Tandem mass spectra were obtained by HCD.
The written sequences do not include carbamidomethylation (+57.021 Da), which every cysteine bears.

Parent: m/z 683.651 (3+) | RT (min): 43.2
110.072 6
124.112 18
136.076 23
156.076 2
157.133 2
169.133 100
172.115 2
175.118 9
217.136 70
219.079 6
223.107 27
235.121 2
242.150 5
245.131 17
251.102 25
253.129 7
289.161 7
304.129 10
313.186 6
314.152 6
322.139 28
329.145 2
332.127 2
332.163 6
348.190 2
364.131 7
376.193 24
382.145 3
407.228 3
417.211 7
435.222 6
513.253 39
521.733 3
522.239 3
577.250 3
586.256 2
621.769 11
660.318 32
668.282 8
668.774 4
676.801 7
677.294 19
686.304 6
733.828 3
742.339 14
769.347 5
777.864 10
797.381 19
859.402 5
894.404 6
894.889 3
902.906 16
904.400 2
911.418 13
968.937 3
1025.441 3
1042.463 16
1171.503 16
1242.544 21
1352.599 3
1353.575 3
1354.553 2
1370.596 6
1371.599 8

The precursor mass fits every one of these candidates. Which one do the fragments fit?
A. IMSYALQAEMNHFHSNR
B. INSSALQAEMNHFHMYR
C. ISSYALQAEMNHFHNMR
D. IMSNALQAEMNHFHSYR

A
b and y ions matched to peaks: 20 for A, 3 for B, 1 for C and 5 for D.

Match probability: 99%
Assigned peaks: Imm-H at 110.072, Imm-Y at 136.076, y1 at 175.118, a2 at 217.136, int(MS) at 219.079, int(SY-CO) at 223.107, int(LQ) at 242.150, b2 at 245.131, int(SY) at 251.102, y2 at 289.161, int(SYA-H2O) at 304.129, int(ALQ) at 313.186, b3-H2O at 314.152, int(SYA) at 322.139, int(QAE) at 329.145, int(AEM) at 332.127, b3 at 332.163, int(YAL) at 348.190, int(MSY-H2O) at 364.131, y3 at 376.193, int(MSY) at 382.145, int(SYAL) at 435.222, y4 at 513.253, y8++ at 521.733, y8++ isotope at 522.239, y9-H2O++ at 577.250, y9++ at 586.256, y10++ at 621.769, y5 at 660.318, y11-H2O++ at 676.801, y11-NH3++ at 677.294, b12-H2O++ at 686.304, y12-NH3++ at 733.828, y12++ at 742.339, y13-NH3++ at 769.347, y13++ at 777.864, y6 at 797.381, y14++ at 859.402, y7-NH3 at 894.404, y15++ at 902.906, y7 at 911.418, y8-NH3 at 1025.441, y8 at 1042.463, y9 at 1171.503, y10 at 1242.544, y11-H2O at 1352.599, y11-NH3 at 1353.575, y11 at 1370.596, b12-H2O at 1371.599